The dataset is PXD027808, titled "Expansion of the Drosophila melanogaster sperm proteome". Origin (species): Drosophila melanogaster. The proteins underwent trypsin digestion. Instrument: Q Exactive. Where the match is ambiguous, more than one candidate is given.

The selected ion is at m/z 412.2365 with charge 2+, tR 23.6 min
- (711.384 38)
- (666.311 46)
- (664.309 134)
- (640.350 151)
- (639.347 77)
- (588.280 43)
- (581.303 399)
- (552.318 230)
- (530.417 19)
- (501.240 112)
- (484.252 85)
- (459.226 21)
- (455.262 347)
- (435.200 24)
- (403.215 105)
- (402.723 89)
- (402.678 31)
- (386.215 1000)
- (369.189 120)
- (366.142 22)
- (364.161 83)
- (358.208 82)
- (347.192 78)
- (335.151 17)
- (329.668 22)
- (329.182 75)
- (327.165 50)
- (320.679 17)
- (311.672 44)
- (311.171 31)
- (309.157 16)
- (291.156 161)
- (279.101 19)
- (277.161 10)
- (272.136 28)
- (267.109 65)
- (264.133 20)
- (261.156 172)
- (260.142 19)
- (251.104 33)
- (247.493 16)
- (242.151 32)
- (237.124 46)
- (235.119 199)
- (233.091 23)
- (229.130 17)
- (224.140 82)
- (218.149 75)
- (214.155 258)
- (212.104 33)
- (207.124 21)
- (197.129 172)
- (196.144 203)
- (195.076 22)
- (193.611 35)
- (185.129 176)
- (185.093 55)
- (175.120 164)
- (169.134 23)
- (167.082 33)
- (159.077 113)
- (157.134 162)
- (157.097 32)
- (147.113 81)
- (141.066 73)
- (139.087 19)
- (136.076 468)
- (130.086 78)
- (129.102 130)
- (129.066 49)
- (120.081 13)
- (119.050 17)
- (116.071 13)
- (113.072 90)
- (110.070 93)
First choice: IASPPPNK
Estimated confidence: very high, 99%
PTMs: none
Formula: C37H62N10O11
Calculated mass: 822.4600 Da
Explained intensity: 22%
Residues whose order the peaks leave open: I1-A2
Ions assigned:
* 147.113 = y1
* 261.156 = y2
* 358.208 = y3
* 455.262 = y4
* 552.318 = y5
* 639.347 = y6
* 185.129 = b2
* 129.102 = y1-H2O
* 130.086 = y1-NH3
* 311.171 = y6-H2O^2
* 157.134 = a2